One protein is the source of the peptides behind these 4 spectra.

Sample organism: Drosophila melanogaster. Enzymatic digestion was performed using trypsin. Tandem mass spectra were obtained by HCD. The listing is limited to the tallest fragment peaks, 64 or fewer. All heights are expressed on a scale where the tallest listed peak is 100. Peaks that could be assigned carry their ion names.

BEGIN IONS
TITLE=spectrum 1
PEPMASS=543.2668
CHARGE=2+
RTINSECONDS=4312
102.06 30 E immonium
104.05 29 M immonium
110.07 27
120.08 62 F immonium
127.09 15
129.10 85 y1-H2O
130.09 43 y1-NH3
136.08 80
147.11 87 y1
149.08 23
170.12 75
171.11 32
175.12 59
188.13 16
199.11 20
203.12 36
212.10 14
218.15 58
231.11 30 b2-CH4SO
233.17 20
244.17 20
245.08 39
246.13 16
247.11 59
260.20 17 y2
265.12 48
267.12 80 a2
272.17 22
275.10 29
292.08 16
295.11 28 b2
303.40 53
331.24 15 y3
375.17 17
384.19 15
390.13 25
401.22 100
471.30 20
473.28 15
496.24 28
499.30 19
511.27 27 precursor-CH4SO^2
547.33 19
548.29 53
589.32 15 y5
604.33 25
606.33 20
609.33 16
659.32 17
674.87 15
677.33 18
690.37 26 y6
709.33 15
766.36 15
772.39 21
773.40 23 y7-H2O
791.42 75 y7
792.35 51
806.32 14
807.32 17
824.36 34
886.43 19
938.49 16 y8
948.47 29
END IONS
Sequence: M[Oxidation]FTTEEALK
Chance of being right: 99%
Runners-up: nothing close

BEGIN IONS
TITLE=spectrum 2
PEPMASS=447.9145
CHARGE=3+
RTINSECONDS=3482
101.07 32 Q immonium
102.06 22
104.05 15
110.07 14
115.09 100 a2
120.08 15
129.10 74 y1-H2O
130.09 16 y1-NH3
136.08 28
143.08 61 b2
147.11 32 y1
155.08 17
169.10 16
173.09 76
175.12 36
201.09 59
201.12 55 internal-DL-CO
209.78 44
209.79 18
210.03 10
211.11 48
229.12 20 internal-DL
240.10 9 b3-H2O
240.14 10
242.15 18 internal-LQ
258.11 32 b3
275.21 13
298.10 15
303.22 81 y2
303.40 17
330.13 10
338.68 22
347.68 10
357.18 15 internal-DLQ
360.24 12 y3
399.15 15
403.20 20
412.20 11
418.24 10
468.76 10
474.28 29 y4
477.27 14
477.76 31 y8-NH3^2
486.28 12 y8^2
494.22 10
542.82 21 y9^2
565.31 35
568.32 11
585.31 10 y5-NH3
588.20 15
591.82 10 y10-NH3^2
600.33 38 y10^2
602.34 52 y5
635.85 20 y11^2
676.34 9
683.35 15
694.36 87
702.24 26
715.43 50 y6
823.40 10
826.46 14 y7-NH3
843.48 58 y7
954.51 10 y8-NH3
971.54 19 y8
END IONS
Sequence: AADLQQLQNGRK
Chance of being right: 99%
Runners-up: nothing close

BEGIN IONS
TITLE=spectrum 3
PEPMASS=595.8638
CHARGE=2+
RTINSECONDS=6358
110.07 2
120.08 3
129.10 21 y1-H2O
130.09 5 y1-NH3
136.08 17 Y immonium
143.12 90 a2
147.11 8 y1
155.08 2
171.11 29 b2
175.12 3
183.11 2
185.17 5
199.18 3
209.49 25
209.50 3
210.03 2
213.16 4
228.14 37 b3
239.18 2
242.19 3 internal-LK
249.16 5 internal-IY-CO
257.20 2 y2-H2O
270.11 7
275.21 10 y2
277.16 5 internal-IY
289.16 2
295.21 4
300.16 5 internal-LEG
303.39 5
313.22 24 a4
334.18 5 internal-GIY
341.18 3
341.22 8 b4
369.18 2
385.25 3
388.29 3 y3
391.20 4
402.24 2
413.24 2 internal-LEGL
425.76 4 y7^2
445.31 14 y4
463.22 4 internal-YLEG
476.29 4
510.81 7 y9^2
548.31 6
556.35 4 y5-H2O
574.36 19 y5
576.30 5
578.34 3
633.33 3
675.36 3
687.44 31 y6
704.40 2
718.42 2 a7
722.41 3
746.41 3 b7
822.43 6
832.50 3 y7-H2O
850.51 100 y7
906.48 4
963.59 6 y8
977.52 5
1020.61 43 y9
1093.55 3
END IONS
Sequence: GLGIYLEGLKK
Chance of being right: 99%
Runners-up: nothing close

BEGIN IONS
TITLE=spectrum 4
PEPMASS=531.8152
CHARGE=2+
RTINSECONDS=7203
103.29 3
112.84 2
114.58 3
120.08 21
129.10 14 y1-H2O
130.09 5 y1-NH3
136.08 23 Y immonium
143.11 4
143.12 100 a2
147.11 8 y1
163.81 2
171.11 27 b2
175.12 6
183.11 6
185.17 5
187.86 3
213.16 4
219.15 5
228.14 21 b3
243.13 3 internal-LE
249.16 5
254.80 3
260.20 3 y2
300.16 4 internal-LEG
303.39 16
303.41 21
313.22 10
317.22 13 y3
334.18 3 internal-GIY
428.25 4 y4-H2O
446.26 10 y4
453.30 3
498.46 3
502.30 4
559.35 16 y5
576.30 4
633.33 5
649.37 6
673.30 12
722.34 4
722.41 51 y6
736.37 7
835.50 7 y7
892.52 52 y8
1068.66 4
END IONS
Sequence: GLGIYLEGLK
Chance of being right: 99%
Runners-up: nothing close

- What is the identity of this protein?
  Enoyl-CoA delta isomerase 1, mitochondrial (Dmel\CG4598, Q9VL68).

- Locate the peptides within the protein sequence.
  MFTTEEALK (187-195), AADLQQLQNGRK (237-248), GLGIYLEGLK (266-275), GLGIYLEGLKK (266-276).

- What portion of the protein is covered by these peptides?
  They cover 11% of the protein, 32 of its 281 residues.